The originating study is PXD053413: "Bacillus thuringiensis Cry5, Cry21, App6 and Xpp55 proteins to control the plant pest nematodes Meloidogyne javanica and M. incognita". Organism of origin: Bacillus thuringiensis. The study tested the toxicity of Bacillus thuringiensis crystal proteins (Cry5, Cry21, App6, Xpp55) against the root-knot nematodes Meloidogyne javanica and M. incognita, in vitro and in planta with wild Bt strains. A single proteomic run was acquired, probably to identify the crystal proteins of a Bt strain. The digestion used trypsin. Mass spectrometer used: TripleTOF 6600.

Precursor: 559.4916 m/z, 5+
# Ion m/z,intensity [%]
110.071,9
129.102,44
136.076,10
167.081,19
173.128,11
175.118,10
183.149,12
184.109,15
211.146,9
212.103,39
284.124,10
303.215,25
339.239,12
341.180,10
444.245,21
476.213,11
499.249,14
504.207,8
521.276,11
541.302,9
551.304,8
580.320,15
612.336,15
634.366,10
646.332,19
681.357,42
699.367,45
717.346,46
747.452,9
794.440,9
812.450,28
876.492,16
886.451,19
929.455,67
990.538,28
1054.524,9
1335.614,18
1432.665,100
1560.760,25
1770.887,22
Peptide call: SLKDPASIPNPLKPGEGYPDHYNKR (99%)
Modified residues: none; Precursor mass error: -1.1 ppm; Explained intensity: 69%; Bond coverage: 13 of 24; Neutral mass: 2792.422 Da; Stretches of unproven order: S1-D4, P9-N10, P11-L12, G15-Y18, P19-H21, Y22-N23
Marked peaks: y12 (1432.665), y7 (929.455), b7 (699.367), b7-H2O (681.357), internal PN (212.103), b8 (812.450), y13 (1560.760), y2 (303.215), y15 (1770.887), b4 (444.245), y11 (1335.614), b6 (612.336), y4 (580.320), internal PN-CO (184.109), internal PLK (339.239), internal IP-CO (183.149), a2 (173.128), b7-H2O^2+ (341.180), internal DPA (284.124), y1 (175.118), immonium Y (136.076), b5 (541.302), internal IP (211.146), b8-H2O (794.440), immonium H (110.071), internal PGEGY (504.207)